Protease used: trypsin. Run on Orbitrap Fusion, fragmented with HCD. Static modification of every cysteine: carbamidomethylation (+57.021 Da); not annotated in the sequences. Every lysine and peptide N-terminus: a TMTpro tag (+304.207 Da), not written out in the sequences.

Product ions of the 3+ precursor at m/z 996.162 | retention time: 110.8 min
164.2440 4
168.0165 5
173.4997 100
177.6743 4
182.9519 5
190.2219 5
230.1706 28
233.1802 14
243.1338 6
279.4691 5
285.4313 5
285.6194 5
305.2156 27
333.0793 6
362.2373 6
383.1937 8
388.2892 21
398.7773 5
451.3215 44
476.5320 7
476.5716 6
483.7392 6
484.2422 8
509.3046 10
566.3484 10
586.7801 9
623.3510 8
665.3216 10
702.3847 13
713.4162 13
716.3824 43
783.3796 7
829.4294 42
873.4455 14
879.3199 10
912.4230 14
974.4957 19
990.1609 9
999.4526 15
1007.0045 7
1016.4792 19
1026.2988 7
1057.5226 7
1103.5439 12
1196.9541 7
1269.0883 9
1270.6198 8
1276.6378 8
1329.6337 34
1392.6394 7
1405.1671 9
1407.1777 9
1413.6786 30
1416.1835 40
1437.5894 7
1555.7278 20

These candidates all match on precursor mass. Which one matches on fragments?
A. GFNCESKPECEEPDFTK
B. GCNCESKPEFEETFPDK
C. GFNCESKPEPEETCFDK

(C)
The b and y ion matches total 12 for A, 3 for B and 19 for C.

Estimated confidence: confident
Assigned peaks: {"451.3215": "y1", "566.3484": "y2", "713.4162": "y3", "873.4455": "y4", "974.4957": "y5", "1103.5439": "y6", "1329.6337": "y8", "665.3216": "y8²⁺", "1555.7278": "y10", "362.2373": "b1", "509.3046": "b2", "623.3510": "b3", "783.3796": "b4", "912.4230": "b5", "999.4526": "b6", "716.3824": "b7²⁺", "829.4294": "b9²⁺", "1007.0045": "b12²⁺", "1057.5226": "b13²⁺", "990.1609": "precursor-H2O³⁺", "305.2156": "tag ion"}